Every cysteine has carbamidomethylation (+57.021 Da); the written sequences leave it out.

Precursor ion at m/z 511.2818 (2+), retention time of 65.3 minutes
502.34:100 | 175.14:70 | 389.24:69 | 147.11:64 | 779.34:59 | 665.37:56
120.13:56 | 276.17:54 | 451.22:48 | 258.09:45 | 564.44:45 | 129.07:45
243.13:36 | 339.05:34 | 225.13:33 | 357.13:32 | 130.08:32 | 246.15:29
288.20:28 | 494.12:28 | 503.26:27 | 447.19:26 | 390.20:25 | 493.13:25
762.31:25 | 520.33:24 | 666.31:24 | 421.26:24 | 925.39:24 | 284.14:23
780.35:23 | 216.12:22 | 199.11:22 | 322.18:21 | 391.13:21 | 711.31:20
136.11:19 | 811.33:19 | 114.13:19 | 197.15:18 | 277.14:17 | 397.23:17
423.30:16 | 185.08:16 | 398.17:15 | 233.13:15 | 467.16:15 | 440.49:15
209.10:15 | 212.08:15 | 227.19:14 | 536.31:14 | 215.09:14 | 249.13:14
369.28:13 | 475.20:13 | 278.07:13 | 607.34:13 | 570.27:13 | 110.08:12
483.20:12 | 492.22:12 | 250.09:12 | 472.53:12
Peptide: [+27.9949]-ITNYIIEK - 0.80; IT[+27.9949]NYIIEK - 0.05; IT[+27.9949]NYILEK - 0.05
Neutral mass: 1020.549 Da
Peak assignments under the best match: 389.24 y3, 147.11 y1, 779.34 y6, 665.37 y5, 276.17 y2, 129.07 y1-18, 243.13 b2, 225.13 b2-18, 357.13 b3, 390.20 y3 M+1, 520.33 b4, 666.31 y5 M+1, 780.35 y6 M+1, 136.11 immonium Y, 114.13 a1, 215.09 a2, 492.22 a4

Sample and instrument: The biological material was derived from Homo sapiens. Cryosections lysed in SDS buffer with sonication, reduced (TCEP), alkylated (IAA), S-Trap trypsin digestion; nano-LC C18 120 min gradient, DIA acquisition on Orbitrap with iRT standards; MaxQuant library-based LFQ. Digestion: trypsin. Tandem mass spectra were obtained on Orbitrap Fusion Lumos by means of HCD fragmentation. Fragment masses are of low resolution, good to about 0.5 m/z.